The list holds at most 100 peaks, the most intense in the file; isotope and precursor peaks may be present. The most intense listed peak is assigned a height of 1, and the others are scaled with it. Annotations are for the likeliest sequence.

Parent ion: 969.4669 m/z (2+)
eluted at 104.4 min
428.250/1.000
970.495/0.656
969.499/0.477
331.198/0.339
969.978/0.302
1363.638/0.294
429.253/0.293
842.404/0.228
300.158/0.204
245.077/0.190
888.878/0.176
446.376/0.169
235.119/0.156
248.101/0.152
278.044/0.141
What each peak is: 331.198 is y3 +PSK, 428.250 is y4 +P, 245.077 is b2 +ED, 842.404 is b7, 429.253 is y4 13C
Match: EDLLSHFYETGAFPPSK
How sure: strong, 90%
Modifications: none
Molecular formula: C90H128N20O28
Calculated mass: 1936.9207 Da
Error: -0.7 ppm
Bonds covered: 4 of 16
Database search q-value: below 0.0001
Protein's organism: Homo sapiens
Order not shown by the fragments: E1-D2, L3-F7, Y8-F13, P15-K17

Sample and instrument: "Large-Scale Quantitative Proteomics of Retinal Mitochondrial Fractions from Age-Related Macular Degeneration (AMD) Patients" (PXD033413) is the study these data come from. Sample species: Homo sapiens. The sample: material: retinal pigment epithelium, organelle-enriched fraction; clinical group: no AMD (Minnesota Grading System stage 1). For digestion, trypsin was used. Which instrument? Orbitrap Fusion Lumos.